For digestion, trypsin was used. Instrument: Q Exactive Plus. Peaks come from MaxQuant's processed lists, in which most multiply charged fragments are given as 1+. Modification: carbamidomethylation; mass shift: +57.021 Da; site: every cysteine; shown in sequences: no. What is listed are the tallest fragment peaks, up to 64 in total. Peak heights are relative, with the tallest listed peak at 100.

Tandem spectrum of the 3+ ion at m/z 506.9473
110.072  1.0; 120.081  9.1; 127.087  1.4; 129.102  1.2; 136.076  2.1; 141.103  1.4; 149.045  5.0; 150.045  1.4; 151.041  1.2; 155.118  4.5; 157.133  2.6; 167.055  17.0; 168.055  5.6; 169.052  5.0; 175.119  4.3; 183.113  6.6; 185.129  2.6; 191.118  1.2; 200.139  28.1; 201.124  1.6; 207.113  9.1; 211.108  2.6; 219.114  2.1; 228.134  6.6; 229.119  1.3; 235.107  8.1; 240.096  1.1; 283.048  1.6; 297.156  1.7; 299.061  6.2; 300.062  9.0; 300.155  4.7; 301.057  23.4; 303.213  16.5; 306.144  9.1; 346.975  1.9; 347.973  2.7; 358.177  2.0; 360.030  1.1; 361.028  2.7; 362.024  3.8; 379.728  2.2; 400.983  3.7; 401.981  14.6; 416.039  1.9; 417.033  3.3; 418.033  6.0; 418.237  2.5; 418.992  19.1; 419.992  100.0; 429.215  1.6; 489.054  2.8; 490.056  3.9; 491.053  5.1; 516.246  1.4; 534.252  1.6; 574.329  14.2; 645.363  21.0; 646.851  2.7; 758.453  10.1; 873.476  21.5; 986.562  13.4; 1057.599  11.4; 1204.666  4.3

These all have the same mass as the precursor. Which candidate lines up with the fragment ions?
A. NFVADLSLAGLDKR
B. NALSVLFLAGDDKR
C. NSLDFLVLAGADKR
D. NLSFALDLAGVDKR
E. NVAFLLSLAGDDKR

D, peptide NLSFALDLAGVDKR. Count the b and y ions that match: 3 for A, 4 for B, 4 for C, 12 for D and 4 for E.

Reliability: 0.99
Peak annotations: imm F at 120.081 | y1 at 175.119 | a2 at 200.139 | b2-NH3 at 211.108 | b2 at 228.134 | b3-H2O at 297.156 | internal ALD at 300.155 | y2 at 303.213 | internal SFA at 306.144 | y7^2 at 379.728 | y3 at 418.237 | b5-NH3 at 516.246 | y5 at 574.329 | y6 at 645.363 | y7 at 758.453 | y8 at 873.476 | y9 at 986.562 | y10 at 1057.599 | y11 at 1204.666